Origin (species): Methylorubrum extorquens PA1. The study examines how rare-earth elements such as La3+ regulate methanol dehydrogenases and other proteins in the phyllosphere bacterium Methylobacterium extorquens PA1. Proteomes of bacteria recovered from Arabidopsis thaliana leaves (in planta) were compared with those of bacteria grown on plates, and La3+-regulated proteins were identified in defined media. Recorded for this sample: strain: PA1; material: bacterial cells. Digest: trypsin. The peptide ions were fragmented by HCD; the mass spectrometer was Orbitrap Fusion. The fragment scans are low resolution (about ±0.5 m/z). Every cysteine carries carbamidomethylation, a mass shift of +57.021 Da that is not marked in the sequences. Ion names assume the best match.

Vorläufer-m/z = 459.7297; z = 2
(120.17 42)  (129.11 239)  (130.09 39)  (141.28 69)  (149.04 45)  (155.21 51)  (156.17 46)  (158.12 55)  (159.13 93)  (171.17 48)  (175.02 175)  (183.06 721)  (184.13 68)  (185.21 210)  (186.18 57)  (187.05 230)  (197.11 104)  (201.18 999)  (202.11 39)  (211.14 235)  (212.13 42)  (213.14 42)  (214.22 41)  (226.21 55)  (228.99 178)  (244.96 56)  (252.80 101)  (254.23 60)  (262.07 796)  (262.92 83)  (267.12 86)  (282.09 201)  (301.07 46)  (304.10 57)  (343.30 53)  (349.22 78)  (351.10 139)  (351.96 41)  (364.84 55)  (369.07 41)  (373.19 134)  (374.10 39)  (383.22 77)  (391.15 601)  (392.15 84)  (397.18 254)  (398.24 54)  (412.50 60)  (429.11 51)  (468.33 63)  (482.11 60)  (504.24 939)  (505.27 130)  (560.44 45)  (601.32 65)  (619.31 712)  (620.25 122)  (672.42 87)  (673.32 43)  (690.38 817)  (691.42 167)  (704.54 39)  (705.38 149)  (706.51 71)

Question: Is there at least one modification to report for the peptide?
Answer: No reportable modification.

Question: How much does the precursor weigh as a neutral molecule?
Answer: 917.445 Da, the result of (m/z minus 1.00728) times 2.

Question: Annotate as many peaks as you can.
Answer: y1 +R (175.02) | y2 +S (262.07) | y3 +E (391.15) | y4 +L (504.24) | y4^2 (252.80) | y5 +D (619.31) | y6 +A (690.38) | b2 +EV (228.99) | y1-17 (158.12) | y3-18 (373.19) | y5-18 (601.32) | b2-18 (211.14) | b3-18 (282.09) | b4-18 (397.18) | a2 (201.18) | y3+i (392.15) | b4-18+i (398.24) | y4+i (505.27) | y5+i (620.25) | y6+i (691.42)

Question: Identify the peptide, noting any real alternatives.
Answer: EVADLESR
Probability correct: 99%
Close rivals: none

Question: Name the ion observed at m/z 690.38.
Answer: The identity of the m/z 690.38 peak is y6: the last 6 residues (ADLESR), charge 1+.